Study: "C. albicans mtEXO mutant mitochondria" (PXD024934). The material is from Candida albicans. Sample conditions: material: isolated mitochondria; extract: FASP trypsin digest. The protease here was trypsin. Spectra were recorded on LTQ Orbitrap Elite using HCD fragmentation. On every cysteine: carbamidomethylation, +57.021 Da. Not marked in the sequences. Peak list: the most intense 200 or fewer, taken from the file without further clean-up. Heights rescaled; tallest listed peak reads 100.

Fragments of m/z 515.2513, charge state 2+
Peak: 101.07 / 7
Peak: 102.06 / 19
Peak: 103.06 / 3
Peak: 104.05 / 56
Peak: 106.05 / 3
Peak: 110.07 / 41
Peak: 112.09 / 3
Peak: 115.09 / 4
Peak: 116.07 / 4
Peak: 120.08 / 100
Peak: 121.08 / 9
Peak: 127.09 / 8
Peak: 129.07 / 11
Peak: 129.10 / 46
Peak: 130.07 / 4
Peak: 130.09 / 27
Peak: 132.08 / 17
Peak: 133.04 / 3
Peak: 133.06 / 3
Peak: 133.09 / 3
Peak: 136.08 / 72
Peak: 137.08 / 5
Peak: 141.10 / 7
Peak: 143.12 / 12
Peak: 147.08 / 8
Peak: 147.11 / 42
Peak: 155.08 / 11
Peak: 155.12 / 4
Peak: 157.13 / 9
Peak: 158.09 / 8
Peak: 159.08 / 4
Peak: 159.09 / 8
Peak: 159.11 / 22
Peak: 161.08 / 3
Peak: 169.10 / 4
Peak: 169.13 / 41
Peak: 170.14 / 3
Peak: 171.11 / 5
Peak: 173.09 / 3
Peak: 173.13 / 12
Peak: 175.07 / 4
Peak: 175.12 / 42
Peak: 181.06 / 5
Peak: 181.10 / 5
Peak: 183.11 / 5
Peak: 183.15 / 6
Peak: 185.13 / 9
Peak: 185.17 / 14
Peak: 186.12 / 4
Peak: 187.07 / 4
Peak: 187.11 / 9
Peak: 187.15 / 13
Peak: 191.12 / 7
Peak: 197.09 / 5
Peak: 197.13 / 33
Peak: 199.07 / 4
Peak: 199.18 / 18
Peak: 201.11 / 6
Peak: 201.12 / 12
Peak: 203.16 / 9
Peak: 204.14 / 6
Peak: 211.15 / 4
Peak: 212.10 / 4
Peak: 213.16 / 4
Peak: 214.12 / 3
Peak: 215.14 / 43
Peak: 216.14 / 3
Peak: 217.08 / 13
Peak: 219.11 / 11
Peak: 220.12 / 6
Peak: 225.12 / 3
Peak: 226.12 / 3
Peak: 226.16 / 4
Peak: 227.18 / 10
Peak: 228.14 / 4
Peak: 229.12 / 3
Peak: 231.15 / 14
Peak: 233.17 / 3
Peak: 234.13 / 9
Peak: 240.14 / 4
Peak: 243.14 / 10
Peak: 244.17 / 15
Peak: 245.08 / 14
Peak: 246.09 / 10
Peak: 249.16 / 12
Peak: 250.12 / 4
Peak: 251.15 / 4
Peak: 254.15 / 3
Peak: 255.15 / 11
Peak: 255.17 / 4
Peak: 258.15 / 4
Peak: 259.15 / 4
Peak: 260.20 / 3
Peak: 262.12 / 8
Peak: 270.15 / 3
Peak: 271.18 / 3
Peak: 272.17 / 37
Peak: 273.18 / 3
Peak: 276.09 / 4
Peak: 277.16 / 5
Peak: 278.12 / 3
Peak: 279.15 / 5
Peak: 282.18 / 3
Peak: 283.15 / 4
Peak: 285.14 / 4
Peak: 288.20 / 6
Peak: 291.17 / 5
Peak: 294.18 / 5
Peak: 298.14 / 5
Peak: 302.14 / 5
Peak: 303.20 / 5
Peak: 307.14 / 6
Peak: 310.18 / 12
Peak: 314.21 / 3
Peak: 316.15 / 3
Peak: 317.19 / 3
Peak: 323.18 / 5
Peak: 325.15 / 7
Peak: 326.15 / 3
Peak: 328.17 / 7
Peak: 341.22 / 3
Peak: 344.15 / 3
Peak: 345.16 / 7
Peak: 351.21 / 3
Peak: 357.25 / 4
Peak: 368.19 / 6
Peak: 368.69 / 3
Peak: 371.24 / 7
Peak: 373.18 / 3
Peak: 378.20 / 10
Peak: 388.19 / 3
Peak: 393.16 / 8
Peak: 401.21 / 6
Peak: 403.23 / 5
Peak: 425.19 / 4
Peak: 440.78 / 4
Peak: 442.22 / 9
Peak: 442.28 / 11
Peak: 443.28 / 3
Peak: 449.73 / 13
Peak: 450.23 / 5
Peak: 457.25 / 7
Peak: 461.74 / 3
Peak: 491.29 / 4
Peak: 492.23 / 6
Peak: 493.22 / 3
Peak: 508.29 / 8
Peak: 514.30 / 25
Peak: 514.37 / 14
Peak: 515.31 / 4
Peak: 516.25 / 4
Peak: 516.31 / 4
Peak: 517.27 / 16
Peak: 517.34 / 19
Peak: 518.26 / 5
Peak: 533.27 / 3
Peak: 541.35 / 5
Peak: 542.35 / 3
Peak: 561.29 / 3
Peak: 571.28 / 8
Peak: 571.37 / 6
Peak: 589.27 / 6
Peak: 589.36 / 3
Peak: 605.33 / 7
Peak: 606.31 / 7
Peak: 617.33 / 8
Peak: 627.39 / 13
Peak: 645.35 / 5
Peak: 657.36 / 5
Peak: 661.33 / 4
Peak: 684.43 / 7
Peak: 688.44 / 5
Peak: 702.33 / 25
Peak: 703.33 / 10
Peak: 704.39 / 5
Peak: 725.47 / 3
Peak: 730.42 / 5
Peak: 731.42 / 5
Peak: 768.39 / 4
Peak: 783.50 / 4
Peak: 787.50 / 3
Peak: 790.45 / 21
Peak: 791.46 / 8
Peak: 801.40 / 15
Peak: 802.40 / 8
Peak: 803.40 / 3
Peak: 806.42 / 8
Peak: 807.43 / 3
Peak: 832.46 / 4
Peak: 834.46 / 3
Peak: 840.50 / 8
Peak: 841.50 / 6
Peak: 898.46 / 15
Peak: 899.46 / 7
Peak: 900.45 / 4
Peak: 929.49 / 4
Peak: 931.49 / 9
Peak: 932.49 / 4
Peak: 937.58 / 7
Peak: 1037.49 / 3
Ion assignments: 147.11 y(1), 310.18 y(2), 457.25 y(3), 702.33 y(5), 801.40 y(6), 898.46 y(7), 449.73 y(7)^2, 328.17 b(3), 129.10 y(1)-H2O, 130.09 y(1)-NH3, 201.11 a(2), 345.16 internal-VMN, 393.16 internal-MNF, 425.19 internal-NFY, 442.22 internal-PVMN, 104.05 imm(M), 120.08 imm(F), 136.08 imm(Y), 121.08 imm(F) 13C, 137.08 imm(Y) 13C, 450.23 y(7)^2 13C, 703.33 y(5) 13C, 899.46 y(7) 13C
Proposed peptide: MPVMNFYK
Chance of being right: 99%
Alternative assignments: none
PTMs: none
Chemical formula: C48H72N10O11S2
Mass error: +5.5 ppm
Share of listed intensity explained: 28%
Bonds covered: 6 of 7
From protein: Hydrolase (CAALFM_C202820CA, Q5A0I7)
Observed mass: 1028.488 Da